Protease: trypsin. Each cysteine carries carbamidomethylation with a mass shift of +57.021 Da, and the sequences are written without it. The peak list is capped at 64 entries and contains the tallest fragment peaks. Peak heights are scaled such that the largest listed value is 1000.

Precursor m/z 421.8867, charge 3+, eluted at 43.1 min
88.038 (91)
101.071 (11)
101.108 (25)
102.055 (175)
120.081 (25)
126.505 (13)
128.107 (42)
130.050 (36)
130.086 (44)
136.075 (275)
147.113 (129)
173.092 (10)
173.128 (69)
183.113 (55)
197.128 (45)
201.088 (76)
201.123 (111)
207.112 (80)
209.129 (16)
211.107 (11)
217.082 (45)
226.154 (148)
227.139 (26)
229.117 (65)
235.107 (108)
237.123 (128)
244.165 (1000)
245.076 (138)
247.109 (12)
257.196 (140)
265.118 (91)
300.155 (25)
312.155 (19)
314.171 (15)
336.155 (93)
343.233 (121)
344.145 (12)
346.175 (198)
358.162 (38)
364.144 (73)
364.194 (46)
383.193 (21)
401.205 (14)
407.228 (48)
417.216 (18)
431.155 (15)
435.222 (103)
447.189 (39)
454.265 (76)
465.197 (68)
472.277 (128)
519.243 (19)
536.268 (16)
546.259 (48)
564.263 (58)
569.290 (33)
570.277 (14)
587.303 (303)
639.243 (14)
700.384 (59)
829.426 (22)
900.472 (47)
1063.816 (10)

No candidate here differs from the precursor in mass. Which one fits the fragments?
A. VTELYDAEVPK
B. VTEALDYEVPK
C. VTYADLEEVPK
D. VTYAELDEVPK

(D)
The number of matched b and y ions is 5 for A, 6 for B, 8 for C and 11 for D.

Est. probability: 0.99
Peak annotations:
88.038: immonium D
101.108: immonium K
102.055: immonium E
130.086: y1-NH3+
136.075: immonium Y
147.113: y1+
173.092: internal AE-CO
173.128: a2+
183.113: b2-H2O+
197.128: internal VP
201.088: internal AE
201.123: b2+
207.112: internal YA-CO
217.082: internal DE-CO
226.154: y2-H2O+
227.139: y2-NH3+
229.117: internal LD
235.107: internal YA
237.123: internal TY-CO
244.165: y2+
245.076: internal DE
247.109: internal TY-H2O
265.118: internal TY
314.171: internal AEL
336.155: internal TYA
343.233: y3+
344.145: internal DEV
346.175: b3-H2O+
358.162: internal ELD
407.228: a4+
417.216: b4-H2O+
435.222: b4+
454.265: y4-H2O+
465.197: internal TYAE
472.277: y4+
536.268: a5+
546.259: b5-H2O+
564.263: b5+
569.290: y5-H2O+
570.277: y5-NH3+
587.303: y5+
700.384: y6+
829.426: y7+
900.472: y8+